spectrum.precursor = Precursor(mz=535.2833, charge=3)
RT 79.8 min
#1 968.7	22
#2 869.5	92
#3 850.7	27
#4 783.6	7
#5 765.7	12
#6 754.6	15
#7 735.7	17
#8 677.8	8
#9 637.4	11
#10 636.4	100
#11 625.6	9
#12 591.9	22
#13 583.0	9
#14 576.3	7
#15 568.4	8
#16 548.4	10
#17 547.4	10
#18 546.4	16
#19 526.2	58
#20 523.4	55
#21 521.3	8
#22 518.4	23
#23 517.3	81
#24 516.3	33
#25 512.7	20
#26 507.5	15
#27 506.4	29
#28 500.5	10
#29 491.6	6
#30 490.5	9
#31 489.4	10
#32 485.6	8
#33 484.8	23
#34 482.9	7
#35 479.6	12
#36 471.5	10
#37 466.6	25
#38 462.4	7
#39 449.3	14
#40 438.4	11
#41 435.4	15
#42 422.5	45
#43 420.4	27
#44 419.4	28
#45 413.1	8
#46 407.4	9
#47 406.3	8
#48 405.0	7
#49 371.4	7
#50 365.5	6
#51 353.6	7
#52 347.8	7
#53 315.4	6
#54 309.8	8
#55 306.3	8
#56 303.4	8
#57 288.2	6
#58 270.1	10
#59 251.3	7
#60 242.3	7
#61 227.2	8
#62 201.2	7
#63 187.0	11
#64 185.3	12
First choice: not identified

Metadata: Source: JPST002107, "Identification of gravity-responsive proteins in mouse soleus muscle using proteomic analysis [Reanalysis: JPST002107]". The sample analysed here came from Mus musculus. Proteomic study of mouse soleus muscle under altered gravity (spaceflight, hypergravity and hindlimb unloading) to find gravity-responsive proteins linked to muscle and bone loss. Muscles from male C57BL/6J mice were analysed against matched controls, and soluble and insoluble protein fractions appear to have been measured separately. Digestion enzyme: trypsin. Measured on LTQ Orbitrap Elite (CID). Fragment tolerance: 0.5 m/z.